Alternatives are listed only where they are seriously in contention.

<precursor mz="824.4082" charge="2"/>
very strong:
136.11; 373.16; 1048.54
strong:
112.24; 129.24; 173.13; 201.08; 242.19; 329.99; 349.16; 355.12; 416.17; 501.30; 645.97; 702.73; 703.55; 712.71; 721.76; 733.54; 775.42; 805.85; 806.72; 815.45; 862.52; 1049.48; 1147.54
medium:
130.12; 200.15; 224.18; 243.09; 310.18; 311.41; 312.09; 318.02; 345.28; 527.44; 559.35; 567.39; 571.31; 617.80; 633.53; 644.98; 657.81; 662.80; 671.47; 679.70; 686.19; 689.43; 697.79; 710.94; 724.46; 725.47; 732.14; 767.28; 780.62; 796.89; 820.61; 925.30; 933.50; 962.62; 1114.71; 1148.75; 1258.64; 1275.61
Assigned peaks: [(775.42, "y7"), (862.52, "y8"), (933.50, "y9"), (1048.54, "y10"), (1147.54, "y11"), (173.13, "b2"), (501.30, "b5"), (242.19, "b3-18"), (345.28, "a4"), (373.16, "y3 or b4"), (1258.64, "b13-17 or y12-17"), (1275.61, "y12 or b13"), (815.45, "precursor-18^2+"), (1049.48, "y10 iso1")]
Assignment: ATSIQVDASTVSDPEK
Estimated confidence: 99%
Formula: C68H114N18O29; Monoisotopic mass: 1646.7999 Da; Mass error: +1.2 ppm; Bonds covered: 6 of 15; Precursor neutral mass: 1646.802 Da; Residues the ladder does not order: A1-T2, S3-Q5, T10-K16

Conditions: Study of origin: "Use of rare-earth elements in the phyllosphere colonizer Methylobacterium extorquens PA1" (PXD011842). The sample material stems from Methylorubrum extorquens PA1. Conditions of this sample: strain: PA1; material: bacterial cells. The enzyme used for digestion was trypsin. Tandem mass spectra were obtained on Orbitrap Fusion by means of HCD fragmentation. MS2 resolution: low (0.5 m/z tolerance).